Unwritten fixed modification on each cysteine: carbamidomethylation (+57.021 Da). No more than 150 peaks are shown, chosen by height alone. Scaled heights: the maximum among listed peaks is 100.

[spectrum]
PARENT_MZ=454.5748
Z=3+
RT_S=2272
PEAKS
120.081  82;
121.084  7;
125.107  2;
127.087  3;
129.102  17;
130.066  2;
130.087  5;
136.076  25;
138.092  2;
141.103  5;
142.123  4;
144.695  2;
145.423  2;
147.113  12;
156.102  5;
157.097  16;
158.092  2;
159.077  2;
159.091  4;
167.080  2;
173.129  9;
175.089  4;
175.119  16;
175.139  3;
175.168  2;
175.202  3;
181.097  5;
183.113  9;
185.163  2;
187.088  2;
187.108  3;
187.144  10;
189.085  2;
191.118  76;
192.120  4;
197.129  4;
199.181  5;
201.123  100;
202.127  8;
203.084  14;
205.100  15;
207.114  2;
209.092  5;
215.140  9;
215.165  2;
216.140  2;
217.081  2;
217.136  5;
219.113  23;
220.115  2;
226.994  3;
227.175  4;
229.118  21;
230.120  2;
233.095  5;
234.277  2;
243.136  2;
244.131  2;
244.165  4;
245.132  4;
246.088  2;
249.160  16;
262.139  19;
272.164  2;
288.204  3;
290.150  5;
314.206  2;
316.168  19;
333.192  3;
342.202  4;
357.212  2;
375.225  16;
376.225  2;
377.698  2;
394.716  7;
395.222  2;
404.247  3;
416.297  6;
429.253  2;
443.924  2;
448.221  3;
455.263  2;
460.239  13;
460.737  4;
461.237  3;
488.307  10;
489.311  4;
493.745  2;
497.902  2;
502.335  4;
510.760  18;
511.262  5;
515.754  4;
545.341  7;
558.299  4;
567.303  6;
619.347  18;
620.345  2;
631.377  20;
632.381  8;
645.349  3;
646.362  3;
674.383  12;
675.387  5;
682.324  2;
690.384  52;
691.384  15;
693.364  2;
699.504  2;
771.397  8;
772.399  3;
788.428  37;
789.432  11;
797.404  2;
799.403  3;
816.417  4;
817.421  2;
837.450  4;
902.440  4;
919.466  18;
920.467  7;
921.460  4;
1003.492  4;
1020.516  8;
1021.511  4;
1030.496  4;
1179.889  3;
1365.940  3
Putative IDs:
1. DLLTMNEELKR (prob. 0.99)
Mass error: +0.4 ppm
Intensity explained: 32%
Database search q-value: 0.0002
Protein: Transcription initiation factor TFIID subunit 13 (TAF13, Q15543)
Protein's organism: Homo sapiens
Order not shown by the fragments: D1-L2, L9-K10
Ion assignments: 201.123 -> a(2), 788.428 -> y(6), 229.118 -> b(2), 510.760 -> y(8)²⁺, 919.466 -> y(7), 175.119 -> y(1), 460.239 -> y(7)²⁺, 674.383 -> y(5), 789.432 -> y(6) isotope, 771.397 -> y(6)-NH3, 1020.516 -> y(8), 202.127 -> a(2) isotope, 920.467 -> y(7) isotope, 394.716 -> y(6)²⁺, 545.341 -> y(4), 416.297 -> y(3), 567.303 -> y(9)²⁺, 511.262 -> y(8)²⁺ isotope, 675.387 -> y(5) isotope, 342.202 -> b(3), 460.737 -> y(7)²⁺ isotope, 558.299 -> y(9)-H2O²⁺, 1021.511 -> y(8) isotope, 902.440 -> y(7)-NH3, 1003.492 -> y(8)-NH3, 461.237 -> y(7)²⁺ 2nd isotope, 772.399 -> y(6)-NH3 isotope, 230.120 -> b(2) isotope, 314.206 -> a(3), 158.092 -> y(1)-NH3
Probably mixed in: AFAMIIDK, charge 2, m/z 454.75; its peaks: 147.113 -> y(1), 219.113 -> b(2), 262.139 -> y(2), 290.150 -> b(3), 375.225 -> y(3), 488.307 -> y(4), 619.347 -> y(5), 690.384 -> y(6), 837.450 -> y(7)

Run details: Biological source: Homo sapiens. The enzyme used for digestion was trypsin. Note that the data were acquired on Orbitrap Exploris 480 with HCD fragmentation.